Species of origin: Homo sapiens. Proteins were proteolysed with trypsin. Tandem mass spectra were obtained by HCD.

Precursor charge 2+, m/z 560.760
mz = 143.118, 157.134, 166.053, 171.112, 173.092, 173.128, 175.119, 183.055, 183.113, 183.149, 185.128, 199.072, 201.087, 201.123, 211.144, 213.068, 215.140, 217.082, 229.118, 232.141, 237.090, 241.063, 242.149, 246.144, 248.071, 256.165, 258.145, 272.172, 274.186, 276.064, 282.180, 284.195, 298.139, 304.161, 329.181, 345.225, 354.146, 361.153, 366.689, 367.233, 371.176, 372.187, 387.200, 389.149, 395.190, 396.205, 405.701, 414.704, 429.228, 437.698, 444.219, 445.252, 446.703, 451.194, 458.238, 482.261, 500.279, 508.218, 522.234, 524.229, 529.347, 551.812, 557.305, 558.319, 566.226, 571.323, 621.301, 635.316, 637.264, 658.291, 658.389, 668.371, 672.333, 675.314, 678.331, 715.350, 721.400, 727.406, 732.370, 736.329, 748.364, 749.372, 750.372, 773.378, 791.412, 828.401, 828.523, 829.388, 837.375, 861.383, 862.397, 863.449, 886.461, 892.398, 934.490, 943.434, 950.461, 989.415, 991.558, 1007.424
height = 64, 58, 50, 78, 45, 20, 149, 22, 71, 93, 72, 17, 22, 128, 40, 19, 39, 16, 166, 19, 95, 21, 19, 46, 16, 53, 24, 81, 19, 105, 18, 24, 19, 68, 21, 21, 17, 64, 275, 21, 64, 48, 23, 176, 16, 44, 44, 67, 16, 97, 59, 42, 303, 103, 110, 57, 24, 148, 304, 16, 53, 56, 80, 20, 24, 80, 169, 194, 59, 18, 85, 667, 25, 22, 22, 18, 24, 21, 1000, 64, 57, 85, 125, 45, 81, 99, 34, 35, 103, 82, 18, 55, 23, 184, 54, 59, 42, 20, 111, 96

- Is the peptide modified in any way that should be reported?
  Yes, it carries carbamidomethylation on C3 and oxidation on M7.

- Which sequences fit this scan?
  1. LDC[Carbamidomethyl]PLAM[Oxidation]ER 0.99

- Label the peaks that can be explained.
  y6 732.370; y6-CH4SO 668.371; y4 522.234; y7++ 446.703; y6++ 366.689; y5 635.316; y7 892.398; b3 389.149; b2 229.118; y1 175.119; a2 201.123; y4-CH4SO 458.238; int(DC[Carbamidomethyl]) 276.064; y3 451.194; y7-CH4SO 828.401; y7-H2O++ 437.698; y8 1007.424; int(PL-CO) 183.149; int(LA) 185.128; y2 304.161; y7-CH4SO++ 414.704; a3 361.153; int(C[Carbamidomethyl]PL) 371.176; y8-CH4SO 943.434; int(LA-CO) 157.134; int(PL) 211.144; y3-CH4SO 387.200; y8-H2O 989.415; y6-NH3 715.350; int(PLA) 282.180; int(DC[Carbamidomethyl]-CO) 248.071

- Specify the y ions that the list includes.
  y1, y2, y3, y4, y5, y6, y7 and y8.

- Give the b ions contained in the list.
  b2 and b3.

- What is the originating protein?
  Vacuolar protein sorting-associated protein 28 homolog (VPS28, Q9UK41), residues 101 to 109.

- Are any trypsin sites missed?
  No missed cleavages.